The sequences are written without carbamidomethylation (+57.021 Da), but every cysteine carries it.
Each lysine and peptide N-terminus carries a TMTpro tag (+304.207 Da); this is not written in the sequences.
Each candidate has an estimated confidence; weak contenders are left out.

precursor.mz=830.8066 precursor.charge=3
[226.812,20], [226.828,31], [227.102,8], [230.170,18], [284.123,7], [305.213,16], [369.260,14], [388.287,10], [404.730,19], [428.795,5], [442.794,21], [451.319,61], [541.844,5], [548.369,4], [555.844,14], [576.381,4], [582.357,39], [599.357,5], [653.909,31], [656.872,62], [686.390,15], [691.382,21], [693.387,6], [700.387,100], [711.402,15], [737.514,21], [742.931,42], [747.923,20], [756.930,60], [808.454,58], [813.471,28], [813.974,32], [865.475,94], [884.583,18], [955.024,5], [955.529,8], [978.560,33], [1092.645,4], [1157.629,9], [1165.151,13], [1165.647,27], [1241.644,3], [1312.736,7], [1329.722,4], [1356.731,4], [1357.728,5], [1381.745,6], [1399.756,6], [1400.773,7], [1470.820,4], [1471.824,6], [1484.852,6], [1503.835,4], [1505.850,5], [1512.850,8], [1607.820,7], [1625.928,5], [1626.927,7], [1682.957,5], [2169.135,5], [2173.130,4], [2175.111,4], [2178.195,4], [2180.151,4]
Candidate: KFPESDSILGPEMK (confidence 99%)
Error: -1.7 ppm | Intensity explained: 73% | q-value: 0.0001 | From protein: Carbamoyl-phosphate synthase (carB, Q6MPJ5) | Location: 890-903 | Protein's organism: Bdellovibrio bacteriovorus | Measured neutral mass: 2489.398 Da | Stretches of unproven order: P3-E4
Annotation: 451.319 -> y1 +K | 582.357 -> y2 +M | 711.402 -> y3 +E | 808.454 -> y4 +P | 404.730 -> y4 2+ | 865.475 -> y5 +G | 978.560 -> y6 +L | 737.514 -> b1 +K | 369.260 -> b1 2+ | 884.583 -> b2 +F | 442.794 -> b2 2+ | 555.844 -> b4 2+ +PE | 599.357 -> b5 2+ +S | 1312.736 -> b6 +D | 656.872 -> b6 2+ | 1399.756 -> b7 +S | 700.387 -> b7 2+ | 1512.850 -> b8 +I | 756.930 -> b8 2+ | 1625.928 -> b9 +L | 813.471 -> b9 2+ | 1682.957 -> b10 +G | 955.024 -> b12 2+ +PE | 693.387 -> y3-H2O | 1381.745 -> b7-H2O | 691.382 -> b7-H2O 2+ | 747.923 -> b8-H2O 2+ | 1484.852 -> a8 | 227.102 -> internal PE | 284.123 -> internal GPE | 305.213 -> whole tag | 813.974 -> b9 2+ 13C | 955.529 -> b12 2+ 13C | 1626.927 -> b9 13C

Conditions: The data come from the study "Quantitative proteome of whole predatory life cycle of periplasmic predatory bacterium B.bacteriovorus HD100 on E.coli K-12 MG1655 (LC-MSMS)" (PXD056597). The sample originates from Bdellovibrio bacteriovorus HD100. Conditions of this sample: strain: HD100 and K-12 MG1655; material: cell pellet; genotype: wild type; medium: Ca/HEPES buffer. Protease for the digest: trypsin. The measurements were made on Orbitrap Fusion Lumos.